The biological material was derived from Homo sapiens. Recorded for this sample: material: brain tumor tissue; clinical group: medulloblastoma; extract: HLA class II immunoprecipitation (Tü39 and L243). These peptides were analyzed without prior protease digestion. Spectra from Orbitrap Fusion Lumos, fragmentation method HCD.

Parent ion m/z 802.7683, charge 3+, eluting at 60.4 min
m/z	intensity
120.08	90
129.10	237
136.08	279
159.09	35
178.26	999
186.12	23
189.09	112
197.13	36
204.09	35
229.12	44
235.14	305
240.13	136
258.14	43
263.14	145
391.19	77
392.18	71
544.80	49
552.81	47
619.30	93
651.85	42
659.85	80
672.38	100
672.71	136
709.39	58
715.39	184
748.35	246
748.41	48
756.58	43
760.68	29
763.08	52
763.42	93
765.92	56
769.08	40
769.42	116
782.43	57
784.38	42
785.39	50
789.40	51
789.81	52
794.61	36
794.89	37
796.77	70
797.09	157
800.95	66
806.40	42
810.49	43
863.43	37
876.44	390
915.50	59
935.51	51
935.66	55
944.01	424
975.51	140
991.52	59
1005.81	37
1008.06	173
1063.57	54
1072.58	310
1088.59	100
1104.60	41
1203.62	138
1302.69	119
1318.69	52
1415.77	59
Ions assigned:
- 391.19: y3
- 619.30: y5
- 748.35: y6
- 876.44: y7
- 975.51: y8
- 1088.59: y9
- 544.80: y9++
- 1203.62: y10
- 1302.69: y11
- 651.85: y11++
- 1415.77: y12
- 800.95: y14++
- 915.50: y16++
- 944.01: y17++
- 1008.06: y18++
- 672.38: y18+++
- 1072.58: y19++
- 715.39: y19+++
- 748.41: y20+++
- 263.14: b2
- 392.18: b3
- 806.40: b7
- 863.43: b8
- 991.52: b9
- 1104.60: b10
- 552.81: b10++
- 1318.69: b12
- 659.85: b12++
- 765.92: b14++
- 935.51: y17-NH3++
- 1063.57: y19-H2O++
- 235.14: a2
- 797.09: precursor-NH3+++
- 186.12: internal-KG
- 229.12: internal-VE
- 240.13: internal-EK-H2O
- 258.14: internal-EK
- 136.08: Imm-Y
- 672.71: y18+++ 13C
Candidate sequences: {"YVEKGTQGKIVDLVKELDRDT": "99%"}
PTMs: none; Monoisotopic mass: 2405.2802 Da; Precursor error: +1.2 ppm; Cleavages seen: 16 of 20; Measured neutral mass: 2405.283 Da; Order not fixed by the main ion series: T6-Q7, L17-D18, R19-T21